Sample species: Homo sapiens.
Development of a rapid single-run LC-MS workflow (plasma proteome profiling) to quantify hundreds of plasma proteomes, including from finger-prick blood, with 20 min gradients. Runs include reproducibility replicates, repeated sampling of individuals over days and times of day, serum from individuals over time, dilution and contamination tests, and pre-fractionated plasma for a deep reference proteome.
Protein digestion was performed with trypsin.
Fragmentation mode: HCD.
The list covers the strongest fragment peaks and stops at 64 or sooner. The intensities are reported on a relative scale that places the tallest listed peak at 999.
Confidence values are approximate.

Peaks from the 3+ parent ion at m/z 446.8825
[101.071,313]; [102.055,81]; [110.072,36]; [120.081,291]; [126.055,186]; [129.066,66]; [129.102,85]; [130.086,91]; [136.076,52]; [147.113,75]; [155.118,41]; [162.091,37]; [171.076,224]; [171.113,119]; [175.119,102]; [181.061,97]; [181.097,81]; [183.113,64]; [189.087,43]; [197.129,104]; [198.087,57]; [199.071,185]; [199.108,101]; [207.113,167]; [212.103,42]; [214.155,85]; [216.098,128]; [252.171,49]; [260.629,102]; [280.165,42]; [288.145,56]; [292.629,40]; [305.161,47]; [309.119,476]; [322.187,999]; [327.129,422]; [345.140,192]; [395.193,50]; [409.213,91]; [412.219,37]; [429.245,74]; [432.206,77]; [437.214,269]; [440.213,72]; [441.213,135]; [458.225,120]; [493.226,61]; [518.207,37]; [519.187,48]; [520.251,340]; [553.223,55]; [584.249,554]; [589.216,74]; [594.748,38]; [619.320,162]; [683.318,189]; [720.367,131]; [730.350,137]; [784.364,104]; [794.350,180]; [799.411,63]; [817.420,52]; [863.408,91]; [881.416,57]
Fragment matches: [(175.119, "y1"), (322.187, "y2"), (437.214, "y3"), (584.249, "y4"), (292.629, "y4++"), (683.318, "y5"), (784.364, "y6"), (881.416, "y7"), (441.213, "y7++"), (345.140, "b3"), (458.225, "b4"), (305.161, "y2-NH3"), (520.251, "y4-CH4SO"), (260.629, "y4-CH4SO++"), (619.320, "y5-CH4SO"), (720.367, "y6-CH4SO"), (817.420, "y7-CH4SO"), (863.408, "y7-H2O"), (409.213, "y7-CH4SO++"), (432.206, "y7-H2O++"), (199.071, "b2-H2O"), (327.129, "b3-H2O"), (440.213, "b4-H2O"), (102.055, "a1"), (189.087, "a2"), (171.113, "int(PT-CO)"), (181.097, "int(PT-H2O)"), (198.087, "int(SQ-H2O)"), (199.108, "int(PT)"), (216.098, "int(SQ)"), (101.071, "immonium Q"), (120.081, "immonium F")]
Possible peptides:
  ESQLPTVM(+15.99)DFR - secure, 99%
Calculated monoisotopic mass: 1337.6286 Da
Precursor mass error: -2.1 ppm
Intensity explained: 66%
Bond coverage: 8 of 10
From protein: Apolipoprotein B-100 (APOB, P04114)
Order taken from the database: E1-Q3